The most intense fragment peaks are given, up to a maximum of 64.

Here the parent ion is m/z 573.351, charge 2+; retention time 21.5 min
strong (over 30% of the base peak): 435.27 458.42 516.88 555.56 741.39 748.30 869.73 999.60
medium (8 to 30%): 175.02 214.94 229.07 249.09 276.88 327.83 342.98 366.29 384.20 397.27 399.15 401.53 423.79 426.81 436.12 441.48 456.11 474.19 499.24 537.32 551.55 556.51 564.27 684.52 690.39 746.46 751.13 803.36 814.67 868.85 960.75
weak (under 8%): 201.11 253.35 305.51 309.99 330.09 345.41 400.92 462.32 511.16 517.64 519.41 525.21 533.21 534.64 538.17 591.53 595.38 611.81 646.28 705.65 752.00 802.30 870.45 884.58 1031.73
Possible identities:
#1 IYKGEVLPVK (almost certain, 99%)
Molecular formula: C55H92N12O14; Matched intensity: 50%; Bond coverage: 8 of 9; Source protein: Small ribosomal subunit protein uS3 (rpsC, A0A136WCR6); Residues: 201-210; Organism: Anaerotignum neopropionicum; Cleavage: one end was not made by the enzyme; Order not shown by the fragments: P8-V9
Fragment ions: 229.07 y2-NH3; 249.09 a2; 276.88 b2; 342.98 y3 or y6 2+; 435.27 y8 2+; 456.11 y4; 462.32 b4; 516.88 y9 2+; 555.56 y5; 556.51 y5 iso1; 564.27 precursor-H2O 2+; 684.52 y6; 690.39 b6; 741.39 y7; 803.36 b7; 869.73 y8; 999.60 b9

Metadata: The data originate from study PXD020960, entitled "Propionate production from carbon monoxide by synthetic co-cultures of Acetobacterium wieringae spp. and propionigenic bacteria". The study's record names Acetobacterium wieringae and Anaerotignum neopropionicum DSM 3847. Proteins were subjected to digestion with trypsin. Acquisition details: instrument LTQ Orbitrap, fragmentation CID. Fragment masses are of low resolution, good to about 0.5 m/z.